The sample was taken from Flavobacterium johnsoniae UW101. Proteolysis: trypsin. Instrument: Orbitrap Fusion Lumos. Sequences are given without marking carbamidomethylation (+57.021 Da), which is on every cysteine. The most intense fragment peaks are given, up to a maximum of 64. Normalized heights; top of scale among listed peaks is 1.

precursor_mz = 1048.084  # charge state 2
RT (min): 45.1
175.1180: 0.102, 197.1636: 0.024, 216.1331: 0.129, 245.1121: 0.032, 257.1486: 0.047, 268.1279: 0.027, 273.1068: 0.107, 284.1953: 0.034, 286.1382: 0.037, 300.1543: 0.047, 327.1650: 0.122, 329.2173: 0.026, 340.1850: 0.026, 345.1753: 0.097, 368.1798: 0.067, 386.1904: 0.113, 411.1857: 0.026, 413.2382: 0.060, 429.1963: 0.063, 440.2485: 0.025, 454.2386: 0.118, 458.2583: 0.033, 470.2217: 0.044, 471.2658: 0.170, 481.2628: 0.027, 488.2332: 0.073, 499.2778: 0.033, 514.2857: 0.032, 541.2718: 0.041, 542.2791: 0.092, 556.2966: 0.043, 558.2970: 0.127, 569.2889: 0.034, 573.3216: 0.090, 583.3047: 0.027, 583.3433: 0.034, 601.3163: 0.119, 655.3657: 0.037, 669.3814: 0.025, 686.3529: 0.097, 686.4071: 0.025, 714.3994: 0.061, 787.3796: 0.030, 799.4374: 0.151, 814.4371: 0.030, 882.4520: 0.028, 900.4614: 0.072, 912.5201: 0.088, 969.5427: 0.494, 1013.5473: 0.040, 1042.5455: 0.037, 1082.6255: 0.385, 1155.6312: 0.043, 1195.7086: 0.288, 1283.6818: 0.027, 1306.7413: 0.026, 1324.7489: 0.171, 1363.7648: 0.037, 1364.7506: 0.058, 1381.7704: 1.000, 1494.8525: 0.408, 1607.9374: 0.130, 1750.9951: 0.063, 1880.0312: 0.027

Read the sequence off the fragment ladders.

In neutral form, the 2+ precursor at m/z 1048.084 has a mass of 2094.153 Da.

y series (read from the C-terminus; start 19.018, water plus a proton):
y1 175.1180: +156.1002 = R
y 471.2658: +296.1478 = an unassigned stretch
y 558.2970: +87.0312 = S
y 686.3529: +128.0559 = Q
y 799.4374: +113.0845 = L/I
y 912.5201: +113.0827 = L/I
y 969.5427: +57.0226 = G
y 1082.6255: +113.0828 = L/I
y 1195.7086: +113.0831 = L/I
y 1324.7489: +129.0403 = E
y 1381.7704: +57.0215 = G
y 1494.8525: +113.0821 = L/I
y 1607.9374: +113.0849 = L/I
y 1750.9951: +143.0577 = E(+14.02)
y 1880.0312: +129.0361 = E
Difference between MH+ and the last y ion: 215.13 = a gap that fits K + S (order open)

Stepping through the b ions from the N-terminus, beginning from a proton (1.007):
b2 216.1331: +215.1258 = a gap that fits K + S (order open)
b3 345.1753: +129.0422 = E
b4 488.2332: +143.0579 = E(+14.02)
b5 601.3163: +113.0831 = L/I
b6 714.3994: +113.0831 = L/I
b 900.4614: +186.0620 = a gap that fits W, or A + D, or E + G (order open)
b 1013.5473: +113.0859 = L/I

Result: {215.1258}EE[Methyl]LLGELLGLLQS{296.1478}R, incomplete where a mass is shown. Any L could be I.

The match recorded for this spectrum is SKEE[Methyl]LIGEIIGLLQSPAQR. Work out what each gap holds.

SK weighs 215.127, for the gap of 215.1258.
PAQ weighs 296.148, for the gap of 296.1478.
Peptide mass: 2094.168 Da (calculated).

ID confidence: 90%
Ions assigned:
1381.7704  y13
969.5427  y9
1494.8525  y14
1082.6255  y10
1195.7086  y11
1324.7489  y12
471.2658  y4
799.4374  y7
1607.9374  y15
216.1331  b2
558.2970  y5
327.1650  b3-H2O
601.3163  b5
454.2386  y4-NH3
386.1904  int(EE[Methyl]L)
273.1068  int(EE[Methyl])
175.1180  y1
686.3529  y6
345.1753  b3
573.3216  a5
912.5201  y8
488.2332  b4
900.4614  b8
368.1798  int(EE[Methyl]L-H2O)
1750.9951  y16
714.3994  b6
413.2382  int(LIGE)
1364.7506  y13-NH3
300.1543  int(IGE)
257.1486  int(E[Methyl]L)
470.2217  b4-H2O
541.2718  y5-NH3
1013.5473  b9
1363.7648  y13-H2O
284.1953  int(LIG)
514.2857  int(KEE[Methyl]L)
245.1121  int(EE[Methyl]-CO)
882.4520  b8-H2O
583.3047  b5-H2O
1880.0312  y17
1306.7413  y12-H2O
686.4071  a6